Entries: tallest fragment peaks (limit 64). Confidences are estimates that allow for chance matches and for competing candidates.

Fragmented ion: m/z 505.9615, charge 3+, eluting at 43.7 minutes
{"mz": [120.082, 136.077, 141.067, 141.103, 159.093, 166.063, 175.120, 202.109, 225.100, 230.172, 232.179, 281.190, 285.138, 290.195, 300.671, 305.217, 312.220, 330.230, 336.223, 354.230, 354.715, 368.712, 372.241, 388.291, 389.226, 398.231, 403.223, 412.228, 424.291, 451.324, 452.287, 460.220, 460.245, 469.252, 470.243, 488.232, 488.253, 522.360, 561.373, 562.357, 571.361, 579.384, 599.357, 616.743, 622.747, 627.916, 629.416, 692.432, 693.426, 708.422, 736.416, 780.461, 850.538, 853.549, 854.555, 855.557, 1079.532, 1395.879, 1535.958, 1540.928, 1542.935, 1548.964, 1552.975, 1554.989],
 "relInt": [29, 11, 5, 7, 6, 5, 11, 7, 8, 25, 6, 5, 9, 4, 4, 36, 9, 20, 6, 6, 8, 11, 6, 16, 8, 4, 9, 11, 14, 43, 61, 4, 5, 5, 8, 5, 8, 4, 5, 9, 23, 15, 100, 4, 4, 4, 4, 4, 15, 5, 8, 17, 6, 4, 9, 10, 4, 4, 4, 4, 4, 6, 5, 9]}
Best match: (tmtpro)-FFHSNQK(tmtpro)
Estimated confidence: very strong, 99%
PTMs: a TMTpro tag on the N-terminus and a TMTpro tag on K7
Precursor error: +8.9 ppm
Intensity explained: 60%
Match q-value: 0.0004
Observed mass: 1514.863 Da
Residues whose order the peaks leave open: none
Fragment matches: imm F (120.082), internal HS (225.100), internal FH (285.138), y2 2+ (290.195), whole tag (305.217), b3 2+ (368.712), b4-H2O 2+ (403.223), b4 2+ (412.228), a1 (424.291), y1 (451.324), b1 (452.287), b5-H2O 2+ (460.245), b5 2+ (469.252), y2-H2O (561.373), y2-NH3 (562.357), a2 (571.361), y2 (579.384), b2 (599.357), y3 (693.426), a3 (708.422), b3 (736.416), y4 (780.461)

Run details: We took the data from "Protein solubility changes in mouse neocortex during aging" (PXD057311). Sample: Mus musculus. Conditions of this sample: run type: fraction series; material: neocortex; fraction: basic pH fraction 30. Proteins were digested with trypsin. Acquisition: HCD on Orbitrap Exploris 480.